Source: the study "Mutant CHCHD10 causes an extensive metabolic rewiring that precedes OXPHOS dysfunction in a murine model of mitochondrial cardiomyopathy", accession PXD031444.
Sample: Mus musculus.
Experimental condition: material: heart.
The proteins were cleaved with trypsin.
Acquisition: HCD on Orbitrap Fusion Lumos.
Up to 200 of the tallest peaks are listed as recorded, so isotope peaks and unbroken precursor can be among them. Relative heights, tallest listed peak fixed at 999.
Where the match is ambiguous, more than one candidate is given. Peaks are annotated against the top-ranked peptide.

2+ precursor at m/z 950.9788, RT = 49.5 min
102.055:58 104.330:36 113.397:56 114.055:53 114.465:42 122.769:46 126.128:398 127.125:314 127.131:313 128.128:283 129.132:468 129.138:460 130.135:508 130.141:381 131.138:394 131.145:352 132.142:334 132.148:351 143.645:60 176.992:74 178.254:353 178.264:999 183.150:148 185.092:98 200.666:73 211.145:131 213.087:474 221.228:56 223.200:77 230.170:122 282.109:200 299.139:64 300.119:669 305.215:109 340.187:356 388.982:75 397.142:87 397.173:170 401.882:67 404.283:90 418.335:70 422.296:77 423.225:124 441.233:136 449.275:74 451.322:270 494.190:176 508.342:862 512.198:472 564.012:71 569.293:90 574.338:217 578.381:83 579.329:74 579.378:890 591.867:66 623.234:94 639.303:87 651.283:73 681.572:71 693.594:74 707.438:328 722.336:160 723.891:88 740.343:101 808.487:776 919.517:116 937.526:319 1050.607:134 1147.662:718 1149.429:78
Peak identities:
102.055  imm. E
114.055  b1
126.128  reporter
127.125  reporter
127.131  reporter
128.128  reporter
129.132  reporter
129.138  reporter
130.135  reporter
130.141  reporter
131.138  reporter
131.145  reporter
132.142  reporter
132.148  reporter
183.150  int. PL-CO
185.092  int. PS
211.145  int. PL
213.087  int. PD
282.109  int. DPS-H2O
300.119  int. DPS
305.215  cleaved tag
340.187  int. PLE
397.173  int. PDPS
441.233  int. PLET
451.322  y1
508.342  y2
512.198  int. PDPSD
569.293  int. PLETQ
574.338  y8++
579.378  y3
639.303  int. PSDPLE
707.438  y4
723.891  y11++
808.487  y5
919.517  y6-H2O
937.526  y6
1050.607  y7
1147.662  y8
Sequence: [+42.0106]-AEPDPSDPLETQAGK[+304.2071]
P(correct): 0.99
Modified residues: acetylation on the N-terminus and a TMTpro tag on K15
Monoisotopic mass: 1899.9386 Da
Precursor error: +2.3 ppm
Share of listed intensity explained: 77%
Bonds covered: 10 of 14
Source protein: NAD-dependent protein deacetylase sirtuin-2 (Sirt2, Q8VDQ8)
Protein's organism: Mus musculus
Measured neutral mass: 1899.943 Da
Residues whose order the peaks leave open: E2-D4, P5-D7